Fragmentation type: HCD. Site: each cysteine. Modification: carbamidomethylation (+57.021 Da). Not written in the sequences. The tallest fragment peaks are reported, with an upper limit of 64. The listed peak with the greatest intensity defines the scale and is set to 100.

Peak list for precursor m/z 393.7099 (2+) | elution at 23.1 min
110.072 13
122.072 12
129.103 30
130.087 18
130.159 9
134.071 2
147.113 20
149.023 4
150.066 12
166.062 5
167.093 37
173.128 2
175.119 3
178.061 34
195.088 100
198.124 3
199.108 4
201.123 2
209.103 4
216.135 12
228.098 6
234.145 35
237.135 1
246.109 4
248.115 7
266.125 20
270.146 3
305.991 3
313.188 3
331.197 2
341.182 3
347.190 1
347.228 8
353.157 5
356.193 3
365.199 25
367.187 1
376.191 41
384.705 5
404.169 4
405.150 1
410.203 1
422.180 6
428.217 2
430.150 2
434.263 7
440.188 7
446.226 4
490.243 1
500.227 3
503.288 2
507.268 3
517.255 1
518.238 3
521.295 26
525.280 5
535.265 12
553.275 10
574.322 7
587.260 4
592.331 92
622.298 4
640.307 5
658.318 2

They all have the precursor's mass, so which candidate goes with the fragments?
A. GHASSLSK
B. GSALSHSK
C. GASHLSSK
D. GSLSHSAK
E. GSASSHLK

Candidate A, GHASSLSK.

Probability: 99%
Assignments: b2+ = 195.09, y6+ = 592.33, a2+ = 167.09, y2+ = 234.15, y1-H2O+ = 129.10, y5+ = 521.30, y7++ = 365.20, y1+ = 147.11, b3+ = 266.13, y1-NH3+ = 130.09, Imm-H = 110.07, b6-H2O+ = 535.27, y2-H2O+ = 216.14, b6+ = 553.28, y3+ = 347.23, b5+ = 440.19, y6-H2O+ = 574.32, b3-H2O+ = 248.12, y4+ = 434.26, int ASS-H2O = 228.10, b5-H2O+ = 422.18, a6+ = 525.28, b7+ = 640.31, prec-H2O++ = 384.71, b4+ = 353.16, b7-H2O+ = 622.30, int ASS = 246.11, int HA = 209.10, y7-H2O++ = 356.19, int SL = 201.12, int SL-CO = 173.13, y5-H2O+ = 503.29